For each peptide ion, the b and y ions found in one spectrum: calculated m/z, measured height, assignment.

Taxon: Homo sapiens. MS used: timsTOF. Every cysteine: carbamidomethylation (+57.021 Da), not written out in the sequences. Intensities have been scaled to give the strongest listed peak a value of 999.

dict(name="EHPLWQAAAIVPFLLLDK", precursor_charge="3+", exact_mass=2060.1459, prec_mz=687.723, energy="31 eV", peaks={267.109: (238, "b2+"), 375.224: (249, "y3+"), 423.260: (334, "y7++"), 431.714: (356, "b7++"), 467.233: (334, "b8++"), 488.308: (363, "y4+"), 502.751: (999, "b9++"), 559.293: (291, "b10++"), 663.325: (345, "b5+"), 791.383: (107, "b6+"), 845.513: (174, "y7+"), 862.421: (185, "b7+"), 933.458: (174, "b8+"), 944.582: (306, "y8+"), 1004.495: (238, "b9+"), 1057.666: (121, "y9+"), 1117.579: (132, "b10+"), 1128.703: (132, "y10+"), 1216.647: (164, "b11+")})

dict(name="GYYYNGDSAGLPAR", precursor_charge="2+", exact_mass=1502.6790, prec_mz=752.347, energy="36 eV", peaks={221.092: (326, "b2+"), 343.209: (999, "y3+"), 384.155: (537, "b3+"), 456.293: (425, "y4+"), 513.314: (339, "y5+"), 547.219: (289, "b4+"), 584.352: (553, "y6+"), 661.262: (318, "b5+"), 671.383: (310, "y7+"), 718.283: (182, "b6+"), 786.410: (371, "y8+"), 833.310: (165, "b7+"), 843.432: (685, "y9+"), 920.342: (173, "b8+"), 957.475: (120, "y10+"), 991.379: (347, "b9+"), 1048.401: (392, "b10+"), 1120.538: (520, "y11+"), 1161.485: (330, "b11+"), 1283.601: (206, "y12+")})

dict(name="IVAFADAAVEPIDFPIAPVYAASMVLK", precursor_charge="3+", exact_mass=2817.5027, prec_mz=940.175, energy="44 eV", peaks={284.197: (489, "b3+"), 539.802: (795, "y10++"), 575.320: (999, "y11++"), 648.375: (627, "y6+"), 680.389: (817, "y13++"), 688.366: (547, "b7+"), 719.412: (642, "y7+"), 759.404: (496, "b8+"), 811.437: (715, "y15++"), 858.472: (437, "b9+"), 882.475: (321, "y8+"), 916.505: (350, "y17++"), 981.544: (175, "y9+"), 987.515: (328, "b10+"), 1078.597: (270, "y10+"), 1149.634: (401, "y11+"), 1312.678: (452, "b13+"), 1359.771: (190, "y13+")})